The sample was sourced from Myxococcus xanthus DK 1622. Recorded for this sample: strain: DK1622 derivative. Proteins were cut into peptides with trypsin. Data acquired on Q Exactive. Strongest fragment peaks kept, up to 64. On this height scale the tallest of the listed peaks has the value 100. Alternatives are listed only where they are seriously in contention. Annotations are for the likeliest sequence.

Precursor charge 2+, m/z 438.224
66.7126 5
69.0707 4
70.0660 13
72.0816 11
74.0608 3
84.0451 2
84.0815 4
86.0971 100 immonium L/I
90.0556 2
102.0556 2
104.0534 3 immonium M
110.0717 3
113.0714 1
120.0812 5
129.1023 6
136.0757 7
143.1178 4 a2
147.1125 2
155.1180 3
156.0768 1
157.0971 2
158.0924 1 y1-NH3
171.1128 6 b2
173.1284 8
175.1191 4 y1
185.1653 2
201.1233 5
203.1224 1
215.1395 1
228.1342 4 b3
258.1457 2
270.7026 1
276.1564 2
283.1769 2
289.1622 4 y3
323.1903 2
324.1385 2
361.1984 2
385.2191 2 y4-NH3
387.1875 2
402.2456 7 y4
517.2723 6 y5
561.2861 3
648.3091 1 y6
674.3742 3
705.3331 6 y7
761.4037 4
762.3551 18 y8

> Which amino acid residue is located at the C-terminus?
Arginine, i.e. R.

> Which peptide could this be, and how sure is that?
IGGMDLGGR 99%

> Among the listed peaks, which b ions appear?
b2 and b3.